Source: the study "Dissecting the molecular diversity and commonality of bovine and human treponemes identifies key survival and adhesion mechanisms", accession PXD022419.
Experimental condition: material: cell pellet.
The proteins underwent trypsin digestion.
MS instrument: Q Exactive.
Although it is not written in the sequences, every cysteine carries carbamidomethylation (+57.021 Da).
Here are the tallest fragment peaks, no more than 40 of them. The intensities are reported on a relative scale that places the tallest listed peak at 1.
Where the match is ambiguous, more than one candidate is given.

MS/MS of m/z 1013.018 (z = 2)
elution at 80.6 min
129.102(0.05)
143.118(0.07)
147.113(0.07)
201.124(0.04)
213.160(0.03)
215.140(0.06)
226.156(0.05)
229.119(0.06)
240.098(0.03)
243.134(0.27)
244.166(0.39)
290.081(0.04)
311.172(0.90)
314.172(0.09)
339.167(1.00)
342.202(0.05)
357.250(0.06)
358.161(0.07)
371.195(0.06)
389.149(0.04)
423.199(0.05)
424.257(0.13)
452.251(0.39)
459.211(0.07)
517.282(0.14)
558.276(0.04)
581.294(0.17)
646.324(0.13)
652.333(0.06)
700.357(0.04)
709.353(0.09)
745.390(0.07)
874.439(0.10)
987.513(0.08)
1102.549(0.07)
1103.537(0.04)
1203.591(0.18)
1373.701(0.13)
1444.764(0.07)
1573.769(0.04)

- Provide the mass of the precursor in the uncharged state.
  Multiplying (m/z − 1.00728) by 2 gives a neutral mass of 2024.021 Da.

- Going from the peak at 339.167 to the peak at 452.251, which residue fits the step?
  That is a gap of 113.084, so it matches leucine or isoleucine (L/I) (residue mass 113.084).

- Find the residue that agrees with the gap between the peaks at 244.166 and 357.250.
  The residue matching the gap of 113.084 is leucine or isoleucine (L/I), residue mass 113.084.

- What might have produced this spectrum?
  [Gln->pyro-Glu]-QGAVLEAGLTDIEVECLPK (99%)

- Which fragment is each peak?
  {"y1": 147.113, "y2": 244.166, "y3": 357.250, "y4": 517.282, "y5": 646.324, "y6": 745.390, "y7": 874.439, "y8": 987.513, "y9": 1102.549, "y10": 1203.591, "y12": 1373.701, "y14": 1573.769, "b3": 240.098, "b4": 339.167, "b5": 452.251, "b6": 581.294, "b7": 652.333, "b8": 709.353, "y1-H2O": 129.102, "y2-H2O": 226.156, "a4": 311.172, "a5": 424.257, "internal-DI-CO": 201.124, "internal-VL": 213.160, "internal-LT": 215.140, "internal-DI": 229.119, "internal-LE": 243.134, "internal-EC": 290.081, "internal-LEA": 314.172, "internal-VLE": 342.202, "internal-DIE": 358.161, "internal-LEAG": 371.195, "internal-VEC": 389.149, "internal-TDIE": 459.211}

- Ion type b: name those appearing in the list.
  b3, b4, b5, b6, b7 and b8.

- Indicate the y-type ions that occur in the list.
  y1, y2, y3, y4, y5, y6, y7, y8, y9, y10, y12 and y14.

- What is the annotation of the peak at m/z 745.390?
  What appears at m/z 745.390 is y6, namely the last 6 residues (VECLPK), charge 1+.